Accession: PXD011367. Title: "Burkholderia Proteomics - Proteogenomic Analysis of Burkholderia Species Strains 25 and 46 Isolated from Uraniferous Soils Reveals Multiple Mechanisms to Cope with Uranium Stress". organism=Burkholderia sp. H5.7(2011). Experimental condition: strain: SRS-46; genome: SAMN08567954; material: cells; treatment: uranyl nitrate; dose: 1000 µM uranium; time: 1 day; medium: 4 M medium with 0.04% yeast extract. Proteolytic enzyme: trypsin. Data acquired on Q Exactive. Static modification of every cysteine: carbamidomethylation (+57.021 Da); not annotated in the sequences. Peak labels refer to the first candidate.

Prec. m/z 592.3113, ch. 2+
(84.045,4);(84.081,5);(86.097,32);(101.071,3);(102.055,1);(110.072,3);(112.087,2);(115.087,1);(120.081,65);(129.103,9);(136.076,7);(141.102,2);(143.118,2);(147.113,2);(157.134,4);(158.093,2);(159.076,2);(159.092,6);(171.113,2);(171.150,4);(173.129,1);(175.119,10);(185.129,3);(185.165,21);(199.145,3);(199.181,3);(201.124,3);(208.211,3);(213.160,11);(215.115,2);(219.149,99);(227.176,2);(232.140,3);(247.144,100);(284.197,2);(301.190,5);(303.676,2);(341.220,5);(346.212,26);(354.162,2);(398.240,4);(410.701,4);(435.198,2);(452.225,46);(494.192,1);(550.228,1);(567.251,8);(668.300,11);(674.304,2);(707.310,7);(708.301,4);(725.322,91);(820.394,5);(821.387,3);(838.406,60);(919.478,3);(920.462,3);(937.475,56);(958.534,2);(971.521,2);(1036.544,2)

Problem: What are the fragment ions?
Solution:
175.119  y1
232.140  y2
452.225  y4
567.251  y5
668.300  y6
725.322  y7
838.406  y8
937.475  y9
1036.544  y10
247.144  b2
346.212  b3
158.093  y1-NH3
215.115  y2-NH3
435.198  y4-NH3
550.228  y5-NH3
707.310  y7-H2O
708.301  y7-NH3
354.162  y7-H2O++
820.394  y8-H2O
821.387  y8-NH3
410.701  y8-H2O++
219.149  a2
143.118  LG-CO internal
159.076  GT internal
171.113  LG internal
171.150  VV-CO internal
185.165  VL-CO internal
199.145  VV internal
213.160  VL internal
86.097  imm L/I
112.087  imm R-NH3
120.081  imm F
136.076  imm Y

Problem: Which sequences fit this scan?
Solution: FVVLGTDGYGR [firm, 99%]

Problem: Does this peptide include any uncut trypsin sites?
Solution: Missed cleavages: none.